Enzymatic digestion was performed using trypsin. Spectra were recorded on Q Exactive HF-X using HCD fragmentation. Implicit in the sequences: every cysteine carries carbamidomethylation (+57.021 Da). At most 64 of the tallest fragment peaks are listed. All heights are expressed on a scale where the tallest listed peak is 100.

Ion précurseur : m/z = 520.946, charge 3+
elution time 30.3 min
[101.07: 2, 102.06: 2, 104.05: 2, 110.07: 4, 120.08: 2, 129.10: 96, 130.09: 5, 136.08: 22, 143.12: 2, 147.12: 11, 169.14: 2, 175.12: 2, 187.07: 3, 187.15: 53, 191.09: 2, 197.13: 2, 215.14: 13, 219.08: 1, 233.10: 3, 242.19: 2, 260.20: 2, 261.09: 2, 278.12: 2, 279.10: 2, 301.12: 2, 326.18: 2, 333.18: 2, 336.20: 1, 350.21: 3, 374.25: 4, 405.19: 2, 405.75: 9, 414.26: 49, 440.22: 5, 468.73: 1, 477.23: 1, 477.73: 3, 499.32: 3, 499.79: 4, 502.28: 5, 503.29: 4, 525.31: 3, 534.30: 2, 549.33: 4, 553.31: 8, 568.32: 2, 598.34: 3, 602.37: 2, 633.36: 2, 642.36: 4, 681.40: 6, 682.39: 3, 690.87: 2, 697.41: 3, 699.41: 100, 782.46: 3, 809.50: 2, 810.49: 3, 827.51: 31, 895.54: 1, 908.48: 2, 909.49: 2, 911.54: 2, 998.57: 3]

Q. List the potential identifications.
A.
1) YNGEVSTIVHKGEK, high

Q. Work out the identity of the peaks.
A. 102.06 imm. E | 110.07 imm. H | 129.10 y1-H2O+ | 130.09 y1-NH3+ | 136.08 imm. Y | 147.12 y1+ | 261.09 b2-NH3+ | 278.12 b2+ | 333.18 y3+ | 499.79 y9++ | 549.33 y10++ | 598.34 y5+ | 642.36 y12++ | 690.87 y13-NH3++ | 697.41 y6+ | 810.49 y7+ | 911.54 y8+ | 998.57 y9+
Likely co-fragmented peptide: TIKPVENIK, 2+, precursor 521.32. Ions: 215.14 b2+ | 260.20 y2+ | 374.25 y3+ | 503.29 y4+ | 699.41 y6+ | 782.46 b7+ | 827.51 y7+ | 895.54 b8+